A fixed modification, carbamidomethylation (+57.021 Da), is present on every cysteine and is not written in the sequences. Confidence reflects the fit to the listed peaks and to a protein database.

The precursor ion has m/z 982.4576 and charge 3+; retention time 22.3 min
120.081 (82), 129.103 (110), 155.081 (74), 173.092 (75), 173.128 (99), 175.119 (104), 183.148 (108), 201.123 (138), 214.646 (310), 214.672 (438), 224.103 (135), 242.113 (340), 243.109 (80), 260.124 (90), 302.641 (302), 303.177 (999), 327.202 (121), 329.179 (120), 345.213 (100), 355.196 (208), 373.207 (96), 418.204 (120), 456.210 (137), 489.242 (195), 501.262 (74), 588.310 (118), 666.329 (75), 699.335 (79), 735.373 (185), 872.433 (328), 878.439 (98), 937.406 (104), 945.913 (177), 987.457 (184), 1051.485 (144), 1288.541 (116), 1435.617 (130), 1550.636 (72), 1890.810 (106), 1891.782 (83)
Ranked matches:
#1 ATSLQNTEPLPTAADFGEDN(deam)HFVADQR - 0.99
Mods: deamidation on N20 | Formula: C126H189N35O47 | Mass error: +1.2 ppm | Share of listed intensity explained: 71% | Backbone bonds with an ion: 16 of 26 | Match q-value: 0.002 | Organism: Brachypodium distachyon | Measured neutral mass: 2944.351 Da
Assignments: {"y1": 175.119, "y2": 303.177, "y3": 418.204, "y4": 489.242, "y5": 588.310, "y6": 735.373, "y7": 872.433, "y8": 987.457, "y11": 1288.541, "y12": 1435.617, "y13": 1550.636, "y17": 1890.810, "y17²⁺": 945.913, "b2": 173.092, "b3": 260.124, "b4": 373.207, "b5": 501.262, "y17-NH3²⁺": 937.406, "b2-H2O": 155.081, "b3-H2O": 242.113, "b4-H2O": 355.196, "b7-NH3": 699.335, "a4": 345.213, "internal SL-CO": 173.128, "internal SL": 201.123, "internal QN": 243.109, "internal SLQ": 329.179, "internal PTAAD": 456.210, "immonium F": 120.081}

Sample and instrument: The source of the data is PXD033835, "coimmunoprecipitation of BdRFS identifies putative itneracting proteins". This sample is of Brachypodium distachyon origin. The study looks for proteins that interact with the Brachypodium distachyon Regulator of Stress and Flowering protein (BdRFS) in healthy leaf tissue. An N-terminally His-SUMO-tagged BdRFS, truncated by its first 45 residues to make it soluble, was used as bait for co-immunoprecipitation, and the eluted proteins were identified by LC-MS/MS. Conditions of this sample: material: leaf; health: healthy; extract: co-immunoprecipitation eluate, in-gel trypsin digest. For digestion, trypsin was used. Recorded with HCD fragmentation (instrument: Q Exactive HF).